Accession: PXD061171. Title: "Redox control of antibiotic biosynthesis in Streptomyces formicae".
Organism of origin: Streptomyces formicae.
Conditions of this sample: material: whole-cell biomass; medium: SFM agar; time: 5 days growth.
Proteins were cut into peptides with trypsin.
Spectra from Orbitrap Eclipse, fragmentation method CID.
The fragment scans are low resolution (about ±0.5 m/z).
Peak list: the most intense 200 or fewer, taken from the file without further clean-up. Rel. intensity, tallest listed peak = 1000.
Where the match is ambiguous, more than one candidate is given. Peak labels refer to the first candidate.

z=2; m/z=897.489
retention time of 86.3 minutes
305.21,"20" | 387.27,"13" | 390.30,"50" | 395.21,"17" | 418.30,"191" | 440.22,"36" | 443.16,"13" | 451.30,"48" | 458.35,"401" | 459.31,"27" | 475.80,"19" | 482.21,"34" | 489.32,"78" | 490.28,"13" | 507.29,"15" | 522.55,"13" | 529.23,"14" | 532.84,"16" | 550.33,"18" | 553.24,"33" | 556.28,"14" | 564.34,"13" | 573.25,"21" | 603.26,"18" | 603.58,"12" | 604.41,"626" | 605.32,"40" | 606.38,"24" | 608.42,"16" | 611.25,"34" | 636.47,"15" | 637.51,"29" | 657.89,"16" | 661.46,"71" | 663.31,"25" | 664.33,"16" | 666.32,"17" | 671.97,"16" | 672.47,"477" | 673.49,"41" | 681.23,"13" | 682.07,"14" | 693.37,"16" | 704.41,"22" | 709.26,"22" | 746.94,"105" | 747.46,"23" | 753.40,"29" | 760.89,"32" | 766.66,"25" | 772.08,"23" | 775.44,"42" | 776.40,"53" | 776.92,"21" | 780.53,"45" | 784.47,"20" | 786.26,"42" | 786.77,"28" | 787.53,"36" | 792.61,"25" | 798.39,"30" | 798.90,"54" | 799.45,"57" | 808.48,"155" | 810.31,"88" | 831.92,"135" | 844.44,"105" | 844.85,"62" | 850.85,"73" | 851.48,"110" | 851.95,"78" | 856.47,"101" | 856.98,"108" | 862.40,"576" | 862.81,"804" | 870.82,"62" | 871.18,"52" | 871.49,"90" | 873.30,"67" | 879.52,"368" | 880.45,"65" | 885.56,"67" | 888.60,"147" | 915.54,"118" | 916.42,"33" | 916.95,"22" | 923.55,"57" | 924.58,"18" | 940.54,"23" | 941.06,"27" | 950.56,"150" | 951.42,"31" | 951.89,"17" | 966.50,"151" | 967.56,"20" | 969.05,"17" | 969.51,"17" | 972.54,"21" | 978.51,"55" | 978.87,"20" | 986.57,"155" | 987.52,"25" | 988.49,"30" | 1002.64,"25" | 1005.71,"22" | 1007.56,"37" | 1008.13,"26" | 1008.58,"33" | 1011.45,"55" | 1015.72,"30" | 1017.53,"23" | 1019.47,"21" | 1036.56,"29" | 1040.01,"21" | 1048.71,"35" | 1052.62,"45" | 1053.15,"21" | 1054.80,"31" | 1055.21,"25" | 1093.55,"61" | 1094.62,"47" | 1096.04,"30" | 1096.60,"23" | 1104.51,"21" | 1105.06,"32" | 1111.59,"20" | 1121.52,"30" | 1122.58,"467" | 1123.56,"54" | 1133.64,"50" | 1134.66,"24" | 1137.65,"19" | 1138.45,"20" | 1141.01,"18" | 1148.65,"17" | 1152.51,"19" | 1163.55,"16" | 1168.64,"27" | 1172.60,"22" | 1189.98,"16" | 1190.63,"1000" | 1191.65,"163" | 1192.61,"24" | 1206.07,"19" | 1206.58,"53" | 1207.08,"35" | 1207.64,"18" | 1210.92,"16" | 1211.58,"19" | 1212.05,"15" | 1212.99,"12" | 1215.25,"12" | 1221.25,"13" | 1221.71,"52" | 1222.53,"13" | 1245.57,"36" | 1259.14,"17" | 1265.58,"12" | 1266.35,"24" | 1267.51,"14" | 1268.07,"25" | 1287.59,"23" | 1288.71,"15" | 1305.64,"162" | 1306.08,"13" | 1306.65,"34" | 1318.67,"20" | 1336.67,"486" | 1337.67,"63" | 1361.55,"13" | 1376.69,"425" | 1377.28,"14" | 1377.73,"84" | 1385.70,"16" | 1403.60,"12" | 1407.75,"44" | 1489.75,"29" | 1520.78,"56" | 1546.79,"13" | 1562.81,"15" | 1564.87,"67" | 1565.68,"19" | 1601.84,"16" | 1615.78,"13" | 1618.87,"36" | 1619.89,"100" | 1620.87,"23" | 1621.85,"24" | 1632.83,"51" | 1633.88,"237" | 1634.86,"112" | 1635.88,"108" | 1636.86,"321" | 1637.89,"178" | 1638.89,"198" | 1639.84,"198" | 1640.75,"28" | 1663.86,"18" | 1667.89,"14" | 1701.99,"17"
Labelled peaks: y4+ at 458.35, y6+ +VD at 672.47, y7+ +D at 787.53, y8+ +G at 844.44, y9+ +A at 915.54, y10+ +A at 986.57, y11+ +F at 1133.64, y12+ +G at 1190.63, y13+ +D at 1305.64, y14+ +A at 1376.69, b1+ +[TMTpro]-L at 418.30, b2+ +A at 489.32, b3+ +D at 604.41, b4+ +G at 661.46, b5+ +F at 808.48, b6+ +A at 879.52, b7+ +A at 950.56, b8+ +G at 1007.56, b9+ +D at 1122.58, b10+ +V at 1221.71, b11+ +D at 1336.67, b12+ +A at 1407.75, b13+ +L at 1520.78, b14+ +V at 1619.89, y12-H2O+ at 1172.60, b9-H2O+ at 1104.51, a1+ at 390.30, a5+ at 780.53, a6+ at 851.48, parent-H2O++ at 888.60, y4+ isotope at 459.31, b2+ isotope at 490.28, b3+ isotope at 605.32, y6+ isotope at 673.49, b6+ isotope at 880.45, y9+ isotope at 916.42, b7+ isotope at 951.42, y10+ isotope at 987.52, b9+ isotope at 1123.56, y11+ isotope at 1134.66, y12+ isotope at 1191.65, b10+ isotope at 1222.53, b11+ isotope at 1337.67, b14+ isotope at 1620.87
Possible identities:
* [TMTpro]-LADGFAAGDVDALVR: 0.99
Mods: a TMTpro tag on the N-terminus
Molecular formula: C73[13C]7H129N19[15N]2O25
Cleavages seen: 14 of 14
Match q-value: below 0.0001
From protein: Copper homeostasis protein cutC homolog (KY5_3647c, A0A291QB36)
Residues: 63-77
Protein's organism: Streptomyces formicae
Residues whose order the peaks leave open: none